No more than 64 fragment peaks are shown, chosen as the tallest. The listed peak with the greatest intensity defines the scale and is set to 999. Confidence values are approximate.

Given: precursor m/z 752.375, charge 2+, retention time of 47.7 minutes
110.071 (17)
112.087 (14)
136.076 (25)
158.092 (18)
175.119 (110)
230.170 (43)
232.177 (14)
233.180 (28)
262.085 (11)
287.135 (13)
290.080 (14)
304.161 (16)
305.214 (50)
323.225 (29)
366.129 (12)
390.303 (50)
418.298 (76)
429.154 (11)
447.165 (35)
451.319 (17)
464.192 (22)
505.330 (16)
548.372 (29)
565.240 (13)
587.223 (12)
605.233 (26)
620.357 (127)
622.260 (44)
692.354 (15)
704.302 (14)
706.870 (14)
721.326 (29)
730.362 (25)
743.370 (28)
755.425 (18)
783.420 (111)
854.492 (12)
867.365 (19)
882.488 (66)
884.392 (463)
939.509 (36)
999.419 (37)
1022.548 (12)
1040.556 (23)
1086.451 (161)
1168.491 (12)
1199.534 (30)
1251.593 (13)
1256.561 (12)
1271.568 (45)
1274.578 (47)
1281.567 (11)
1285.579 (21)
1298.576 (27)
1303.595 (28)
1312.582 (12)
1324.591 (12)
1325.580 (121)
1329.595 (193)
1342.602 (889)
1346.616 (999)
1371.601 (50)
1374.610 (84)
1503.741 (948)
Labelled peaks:
* 112.09 = immonium R-NH3
* 136.08 = immonium Y
* 158.09 = y1-NH3
* 175.12 = y1
* 287.14 = y2-NH3
* 304.16 = y2
* 305.21 = whole tag
* 366.13 = SDY internal
* 390.30 = a1
* 418.30 = b1
* 447.17 = y3-NH3
* 464.19 = y3
* 505.33 = b2
* 565.24 = y4
* 605.23 = y5-NH3
* 620.36 = b3
* 622.26 = y5
* 704.30 = y6-NH3
* 721.33 = y6
* 743.37 = p-H2O^2
* 755.43 = a4
* 783.42 = b4
* 854.49 = a5
* 867.37 = y7-NH3
* 882.49 = b5
* 884.39 = y7
* 939.51 = b6
* 999.42 = y8
* 1022.55 = b7-H2O
* 1040.56 = b7
* 1086.45 = y9
* 1503.74 = p
Ranking:
- [TMTpro]-ISDYVGTC[Carbamidomethyl]ER, 99%
PTMs: a TMTpro tag on the N-terminus and carbamidomethylation on C8; Chemical formula: C57[13C]7H103N15[15N]2O22S; Share of listed intensity explained: 48%; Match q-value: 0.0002; Source protein: Acyl-coenzyme A thioesterase MBLAC2 (Mblac2, D4A249); Protein's organism: Rattus norvegicus; Neutral mass: 1502.735 Da; Order taken from the database: none

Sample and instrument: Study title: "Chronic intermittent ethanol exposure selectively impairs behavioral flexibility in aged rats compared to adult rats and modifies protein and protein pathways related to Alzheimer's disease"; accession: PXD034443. This sample is of Rattus norvegicus origin. Experimental condition: material: hippocampus; time: aged (70 weeks old at start); tmt mix: ethanol gavage and water gavage rats; fraction: 21. The peptides result from digestion with trypsin. What were the spectra measured on? Q Exactive HF.